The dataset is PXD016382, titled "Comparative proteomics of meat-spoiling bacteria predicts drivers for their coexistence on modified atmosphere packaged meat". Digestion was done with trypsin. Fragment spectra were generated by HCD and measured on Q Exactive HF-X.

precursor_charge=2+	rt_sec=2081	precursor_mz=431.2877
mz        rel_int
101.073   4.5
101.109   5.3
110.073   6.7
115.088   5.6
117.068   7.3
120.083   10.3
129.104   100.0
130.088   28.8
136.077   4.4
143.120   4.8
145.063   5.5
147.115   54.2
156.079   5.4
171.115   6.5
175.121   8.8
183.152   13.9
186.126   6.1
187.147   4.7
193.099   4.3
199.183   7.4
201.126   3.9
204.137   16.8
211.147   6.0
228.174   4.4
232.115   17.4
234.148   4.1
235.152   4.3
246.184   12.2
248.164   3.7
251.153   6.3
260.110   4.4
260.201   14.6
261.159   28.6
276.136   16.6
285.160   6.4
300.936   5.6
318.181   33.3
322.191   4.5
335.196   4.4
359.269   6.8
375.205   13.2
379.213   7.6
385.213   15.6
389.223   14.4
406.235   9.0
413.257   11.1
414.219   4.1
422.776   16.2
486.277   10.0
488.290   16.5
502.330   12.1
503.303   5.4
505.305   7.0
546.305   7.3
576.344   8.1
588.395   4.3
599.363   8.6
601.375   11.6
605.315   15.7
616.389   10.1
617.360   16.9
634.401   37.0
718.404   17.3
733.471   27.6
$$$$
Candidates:
#1 KVFQIVK (99%)
Chemical formula: C42H72N10O9
Calculated monoisotopic mass: 860.5484 Da
Bonds covered: 5 of 6
Peak labels: y1 147.12, y2 246.18, y3 359.27, y5 634.40, y6 733.47, b2 228.17, b4 503.30, b5 616.39, y1-H2O 129.10, y1-NH3 130.09, b2-NH3 211.15, b4-NH3 486.28, b5-NH3 599.36, a1 101.11, a5 588.40, parent-NH3^2 422.78, int. VFQ 375.21, int. FQI 389.22, int. VFQI 488.29, immonium Q 101.07, immonium F 120.08